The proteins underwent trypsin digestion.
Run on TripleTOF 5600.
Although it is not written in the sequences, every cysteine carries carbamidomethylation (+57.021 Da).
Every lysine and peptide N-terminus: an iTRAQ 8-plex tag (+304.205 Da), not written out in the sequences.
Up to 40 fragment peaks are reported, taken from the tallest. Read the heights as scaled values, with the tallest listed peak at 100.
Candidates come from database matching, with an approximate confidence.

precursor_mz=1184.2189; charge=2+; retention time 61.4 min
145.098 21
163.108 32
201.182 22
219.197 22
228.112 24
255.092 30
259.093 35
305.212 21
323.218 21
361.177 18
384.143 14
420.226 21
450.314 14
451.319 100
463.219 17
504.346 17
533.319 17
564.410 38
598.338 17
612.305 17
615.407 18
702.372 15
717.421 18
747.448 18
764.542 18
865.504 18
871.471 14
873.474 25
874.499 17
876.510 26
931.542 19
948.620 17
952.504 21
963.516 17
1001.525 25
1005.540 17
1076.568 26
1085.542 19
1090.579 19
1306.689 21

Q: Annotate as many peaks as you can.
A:
451.319 y1 +K
564.410 y2 +L
533.319 b2 +DL
747.448 b4 +TL
876.510 b5 +E
1005.540 b6 +E
1076.568 b7 +A
1306.689 b9 +ET
305.212 tag ion

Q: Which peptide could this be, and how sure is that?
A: DLTLEEAETIALSILK
Conf.: high

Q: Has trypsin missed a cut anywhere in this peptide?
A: No.

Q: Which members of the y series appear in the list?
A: y1 and y2.

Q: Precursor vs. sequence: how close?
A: +19.5 ppm, based on a calculated m/z of 1184.1958.

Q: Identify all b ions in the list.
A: b2, b4, b5, b6, b7 and b9.